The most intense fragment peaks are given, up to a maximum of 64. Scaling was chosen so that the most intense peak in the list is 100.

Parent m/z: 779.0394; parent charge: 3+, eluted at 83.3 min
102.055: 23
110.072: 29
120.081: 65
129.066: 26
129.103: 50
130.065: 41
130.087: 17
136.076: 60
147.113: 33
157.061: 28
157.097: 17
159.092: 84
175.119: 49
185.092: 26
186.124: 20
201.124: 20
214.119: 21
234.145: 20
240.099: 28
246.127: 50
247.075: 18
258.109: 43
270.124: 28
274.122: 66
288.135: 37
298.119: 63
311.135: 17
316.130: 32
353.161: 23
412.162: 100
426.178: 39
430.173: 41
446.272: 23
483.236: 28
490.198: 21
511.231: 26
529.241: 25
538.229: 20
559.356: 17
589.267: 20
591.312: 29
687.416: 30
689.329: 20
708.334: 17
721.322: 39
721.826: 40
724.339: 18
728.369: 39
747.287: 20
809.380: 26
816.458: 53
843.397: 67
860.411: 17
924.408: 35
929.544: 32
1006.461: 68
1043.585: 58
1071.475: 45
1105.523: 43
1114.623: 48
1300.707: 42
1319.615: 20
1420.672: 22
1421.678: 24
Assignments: a1 = 102.055 | immonium H = 110.072 | y1-H2O = 129.103 | y1-NH3 = 130.087 | immonium Y = 136.076 | y1 = 147.113 | immonium W = 159.092 | y2 = 234.145 | a2 = 288.135 | b2-H2O = 298.119 | b2 = 316.130 | b3-H2O = 412.162 | b3 = 430.173 | int(C(cam)ITD) = 490.198 | b4-H2O = 511.231 | b4 = 529.241 | y6 = 591.312 | y7 = 728.369 | y8 = 843.397 | y9 = 1006.461 | y10 = 1105.523 | y12 = 1319.615 | y13 = 1420.672 | y13 iso1 = 1421.678
Likeliest peptide: EWNVIC(cam)ITDVVYN(deam)HTAANSK
Probability: 0.99
PTMs: carbamidomethylation on C6 and deamidation on N13
Elemental formula: C102H155N27O34S
Mass error: +0.6 ppm
Matched intensity: 43%
Bonds covered: 12 of 19
Order taken from the database: E1-W2, I5-I7, D9-V10, T15-N18

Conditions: Sample species: Homo sapiens. Recorded for this sample: material: kidney tissue; method: LC-MS/MS, Q Exactive HF. Peptides were produced with trypsin as the protease. Note that fragmentation was by HCD.